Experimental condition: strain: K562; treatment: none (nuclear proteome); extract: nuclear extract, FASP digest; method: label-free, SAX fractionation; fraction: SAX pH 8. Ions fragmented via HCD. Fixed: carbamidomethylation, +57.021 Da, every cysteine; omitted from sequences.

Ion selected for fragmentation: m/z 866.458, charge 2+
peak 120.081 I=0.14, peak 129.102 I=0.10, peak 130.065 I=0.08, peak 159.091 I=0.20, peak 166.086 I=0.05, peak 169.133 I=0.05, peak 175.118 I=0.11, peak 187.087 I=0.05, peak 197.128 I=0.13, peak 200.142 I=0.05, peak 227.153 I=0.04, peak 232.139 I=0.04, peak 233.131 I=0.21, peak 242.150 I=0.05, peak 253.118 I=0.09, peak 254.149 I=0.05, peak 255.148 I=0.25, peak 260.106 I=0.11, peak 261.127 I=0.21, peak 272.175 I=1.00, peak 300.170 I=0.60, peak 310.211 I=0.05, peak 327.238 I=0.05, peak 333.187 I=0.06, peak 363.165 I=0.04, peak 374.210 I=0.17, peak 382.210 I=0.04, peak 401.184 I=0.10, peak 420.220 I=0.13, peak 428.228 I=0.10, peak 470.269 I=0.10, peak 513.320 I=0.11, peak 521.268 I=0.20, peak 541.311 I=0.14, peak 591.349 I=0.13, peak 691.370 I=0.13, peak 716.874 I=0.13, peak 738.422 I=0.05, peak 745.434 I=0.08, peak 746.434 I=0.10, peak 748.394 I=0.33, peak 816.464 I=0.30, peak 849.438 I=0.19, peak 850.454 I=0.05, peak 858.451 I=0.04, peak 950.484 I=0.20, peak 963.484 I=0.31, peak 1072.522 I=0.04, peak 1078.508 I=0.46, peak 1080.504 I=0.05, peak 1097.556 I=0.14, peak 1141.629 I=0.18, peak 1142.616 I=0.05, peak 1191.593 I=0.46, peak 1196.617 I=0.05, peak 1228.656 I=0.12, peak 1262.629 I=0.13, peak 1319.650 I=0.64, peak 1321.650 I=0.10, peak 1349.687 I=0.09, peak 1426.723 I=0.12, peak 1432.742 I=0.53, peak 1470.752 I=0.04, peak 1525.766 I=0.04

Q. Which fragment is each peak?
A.
imm(W) 159.091
y1+ 175.118
y2+ 232.139
internal LGA 242.150
a2+ 272.175
b2+ 300.170
y3+ 333.187
y4+ 420.220
a5+ 513.320
y5+ 521.268
b5+ 541.311
y7+ 691.370
y15++ 716.874
y8+ 748.394
y9+ 849.438
y10+ 963.484
y11+ 1078.508
y12+ 1191.593
y13+ 1262.629
y14+ 1319.650
y15+ 1432.742

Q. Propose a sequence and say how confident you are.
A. WILGALDNTGGLTSTGR
Confidence in the match: confident
Alternative assignments: none

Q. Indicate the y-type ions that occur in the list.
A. y1, y2, y3, y4, y5, y7, y8, y9, y10, y11, y12, y13, y14 and y15.

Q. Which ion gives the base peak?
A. The ion a2+ gives the peak at m/z 272.175; it corresponds to the first 2 residues (WI), charge 1+, minus CO.

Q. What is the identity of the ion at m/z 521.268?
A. The peak at m/z 521.268 is assigned to y5+, which represents the last 5 residues (TSTGR), charge 1+.